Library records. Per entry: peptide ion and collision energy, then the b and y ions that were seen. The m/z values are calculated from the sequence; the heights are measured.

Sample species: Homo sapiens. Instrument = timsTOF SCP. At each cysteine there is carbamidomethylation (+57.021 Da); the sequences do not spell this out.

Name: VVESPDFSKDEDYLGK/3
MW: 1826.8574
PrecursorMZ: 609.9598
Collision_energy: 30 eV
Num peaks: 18
317.218 26 y3+
328.187 21 b3+
415.219 24 b4+
420.193 28 y7++
480.282 40 y4+
595.309 19 y5+
601.290 42 y10++
627.298 18 b6+
707.330 44 y12++
724.351 18 y6+
750.846 52 y13++
774.367 30 b7+
815.368 100 y14++
839.378 21 y7+
864.902 23 y15++
967.473 12 y8+
1054.505 19 y9+
1413.653 30 y12+

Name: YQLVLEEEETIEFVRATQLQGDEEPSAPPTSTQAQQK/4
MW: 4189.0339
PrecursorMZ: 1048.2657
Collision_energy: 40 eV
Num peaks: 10
292.129 55 b2+
405.213 78 b3+
670.844 81 y13++
703.373 35 y6+
746.408 55 b6+
988.506 80 y9+
1004.494 69 b8+
1085.559 55 y10+
1090.050 100 b18++
1210.621 93 b20++

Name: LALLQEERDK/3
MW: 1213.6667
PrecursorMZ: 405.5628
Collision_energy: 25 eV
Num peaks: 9
402.696 86 y6++
418.241 63 y3+
459.238 14 y7++
515.780 100 y8++
547.283 31 y4+
551.299 75 y9++
676.326 58 y5+
804.385 48 y6+
917.469 80 y7+

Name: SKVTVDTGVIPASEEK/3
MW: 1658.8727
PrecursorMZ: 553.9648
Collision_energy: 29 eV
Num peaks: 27
276.155 14 y2+
315.203 11 b3+
330.664 62 y6++
366.200 7 b7++
387.206 21 y7++
394.711 17 b8++
405.198 18 y3+
416.250 9 b4+
444.245 15 b9++
492.230 25 y4+
500.787 15 b10++
515.319 23 b5+
549.314 17 b11++
563.267 15 y5+
573.288 11 y11++
630.346 13 b6+
660.320 100 y6+
673.346 7 y13++
731.393 9 b7+
773.404 23 y7+
788.415 36 b8+
872.472 11 y8+
887.483 19 b9+
929.494 11 y9+
1000.567 14 b10+
1030.542 3 y10+
1145.568 8 y11+